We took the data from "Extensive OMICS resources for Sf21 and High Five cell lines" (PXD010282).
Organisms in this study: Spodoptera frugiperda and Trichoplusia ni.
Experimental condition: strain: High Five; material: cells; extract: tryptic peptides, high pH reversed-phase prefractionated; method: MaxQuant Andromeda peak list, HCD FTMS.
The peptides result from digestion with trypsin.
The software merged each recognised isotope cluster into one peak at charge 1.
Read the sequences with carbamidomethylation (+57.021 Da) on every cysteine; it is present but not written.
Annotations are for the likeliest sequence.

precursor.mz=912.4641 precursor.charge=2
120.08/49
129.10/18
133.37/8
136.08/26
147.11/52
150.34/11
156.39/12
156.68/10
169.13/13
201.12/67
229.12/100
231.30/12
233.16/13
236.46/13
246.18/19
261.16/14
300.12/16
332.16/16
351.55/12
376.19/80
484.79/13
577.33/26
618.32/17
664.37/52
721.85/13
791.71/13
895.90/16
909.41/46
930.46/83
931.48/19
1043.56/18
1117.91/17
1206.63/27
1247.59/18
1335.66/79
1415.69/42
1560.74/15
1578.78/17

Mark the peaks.
147.11 = y1+ +K; 246.18 = y2+ +V; 577.33 = y5+ +PAY; 664.37 = y6+ +S; 930.46 = y8+ +HE; 1043.56 = y9+ +L; 1206.63 = y10+ +Y; 1335.66 = y11+ +E; 229.12 = b2+ +DL; 376.19 = b3+ +F; 618.32 = b5+ +IE; 1247.59 = b10+; 1415.69 = b12+ +PA; 129.10 = y1-H2O+; 1578.78 = y13-NH3+; 1560.74 = b13-H2O+; 201.12 = a2+; 332.16 = PAY internal; 120.08 = immonium F; 136.08 = immonium Y

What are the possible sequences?
DLFIEYLHESPAYVK
Match confidence: 0.99

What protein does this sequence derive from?
DNA-directed RNA polymerase III subunit (LOC113496650, A0A7E5VTY6, Trichoplusia ni), residues 65 to 79.

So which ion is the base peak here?
The identity of the m/z 229.12 peak is b2+: the first 2 residues (DL), charge 1+.